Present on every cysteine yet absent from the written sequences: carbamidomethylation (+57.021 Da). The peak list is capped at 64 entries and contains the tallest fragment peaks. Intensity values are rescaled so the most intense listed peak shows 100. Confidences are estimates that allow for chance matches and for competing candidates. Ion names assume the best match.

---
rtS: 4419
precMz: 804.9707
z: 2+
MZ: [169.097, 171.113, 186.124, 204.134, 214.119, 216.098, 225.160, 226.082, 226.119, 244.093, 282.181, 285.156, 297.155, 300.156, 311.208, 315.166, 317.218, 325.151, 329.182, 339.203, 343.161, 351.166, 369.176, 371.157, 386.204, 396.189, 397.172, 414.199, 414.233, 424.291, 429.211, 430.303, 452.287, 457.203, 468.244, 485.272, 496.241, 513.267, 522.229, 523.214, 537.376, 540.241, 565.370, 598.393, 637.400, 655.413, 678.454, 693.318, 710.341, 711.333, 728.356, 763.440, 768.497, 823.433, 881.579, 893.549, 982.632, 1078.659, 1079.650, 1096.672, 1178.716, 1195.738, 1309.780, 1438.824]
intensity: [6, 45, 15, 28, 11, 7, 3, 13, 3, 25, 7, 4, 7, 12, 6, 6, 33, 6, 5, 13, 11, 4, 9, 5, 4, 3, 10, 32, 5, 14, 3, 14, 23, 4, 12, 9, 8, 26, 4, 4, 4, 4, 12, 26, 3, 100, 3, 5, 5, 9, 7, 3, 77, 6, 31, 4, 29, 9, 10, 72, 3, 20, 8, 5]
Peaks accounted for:
y2 204.13
y3 317.22
y4 430.30
y6 598.39
y7 655.41
y8 768.50
y9 881.58
y10 982.63
y11 1096.67
y12 1195.74
y13 1309.78
y14 1438.82
b2 171.11
b3 300.16
b4 414.20
b5 513.27
b7 728.36
y2-H2O 186.12
y11-H2O 1078.66
y11-NH3 1079.65
y12-NH3 1178.72
b4-H2O 396.19
b4-NH3 397.17
b5-NH3 496.24
b7-H2O 710.34
b7-NH3 711.33
b8-H2O 823.43
a4 386.20
a5 485.27
int(PA) 169.10
int(NV) 214.12
int(NT) 216.10
int(EN-H2O) 226.08
int(GPA) 226.12
int(EN) 244.09
int(PAL) 282.18
int(VNT-H2O) 297.16
int(VNT) 315.17
int(VEN-H2O) 325.15
int(NTI) 329.18
int(IGPA) 339.20
int(VEN) 343.16
int(NVNT) 429.21
int(PALLG) 452.29
int(ENVN) 457.20
Possible peptides:
  AVENVNTIIGPALLGK	secure, 99%
Mods: none
Theoretical neutral mass: 1607.9247 Da
Precursor error: +1.4 ppm
Protein's organism: Entamoeba histolytica

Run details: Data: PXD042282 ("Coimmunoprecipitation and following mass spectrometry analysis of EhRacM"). Species sampled: Entamoeba histolytica HM-1:IMSS. Experimental condition: strain: HM-1:IMSS; material: trophozoites; genotype: HA-EhRacM overexpression; treatment: DSP crosslinking; medium: BIS medium; extract: anti-HA co-immunoprecipitation eluate. Digestion: trypsin. Spectrometer: Orbitrap Fusion Lumos.